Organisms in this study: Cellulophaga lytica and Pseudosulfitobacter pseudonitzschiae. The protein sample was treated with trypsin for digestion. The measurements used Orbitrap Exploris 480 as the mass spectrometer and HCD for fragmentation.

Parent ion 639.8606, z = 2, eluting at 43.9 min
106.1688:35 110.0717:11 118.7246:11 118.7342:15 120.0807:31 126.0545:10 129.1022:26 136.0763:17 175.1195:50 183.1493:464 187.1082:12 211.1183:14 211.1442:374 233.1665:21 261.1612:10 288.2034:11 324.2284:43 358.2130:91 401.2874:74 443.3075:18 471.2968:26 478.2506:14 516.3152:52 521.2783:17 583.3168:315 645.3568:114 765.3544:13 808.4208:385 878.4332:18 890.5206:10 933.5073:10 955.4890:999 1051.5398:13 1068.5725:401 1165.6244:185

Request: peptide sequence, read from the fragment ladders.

With m/z 639.8606 and charge 2+, the precursor has a neutral mass of 1277.707 Da.

y ladder as read from the C-terminus, with water plus a proton (19.018) as the base:
y1 175.1195: +156.1017 = R
y2 288.2034: +113.0839 = L/I
y3 401.2874: +113.0840 = L/I
y4 516.3152: +115.0278 = D
y5 645.3568: +129.0416 = E
y6 808.4208: +163.0640 = Y
y7 955.4890: +147.0682 = F
y8 1068.5725: +113.0835 = L/I
y9 1165.6244: +97.0519 = P
From the end of the y ladder to the whole peptide (MH+): 113.09 = L/I

b ladder, starting at 1.007 for a proton, read from the N-terminus:
b2 211.1442: +210.1369 = a gap (could be L/I + P, in either order)
b3 324.2284: +113.0842 = L/I
b4 471.2968: +147.0684 = F
b? 878.4332: +407.1364 = unidentified residues
Final b -> MH+ less water: 382.27 = unidentified residues

The match is the peptide IPIFYEDLLR. Its calculated mass is 1277.702 Da. The ladders do not distinguish L from I.

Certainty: very strong
Matched peaks: immonium F (120.0807); immonium Y (136.0763); y1 (175.1195); a2 (183.1493); b2 (211.1442); internal IF-CO (233.1665); internal IF (261.1612); y2 (288.2034); b3 (324.2284); internal PIF (358.2130); y3 (401.2874); b4 (471.2968); y7^2 (478.2506); y4 (516.3152); internal PIFY (521.2783); y9^2 (583.3168); y5 (645.3568); y6 (808.4208); b7 (878.4332); y7 (955.4890); y8-NH3 (1051.5398); y8 (1068.5725); y9 (1165.6244)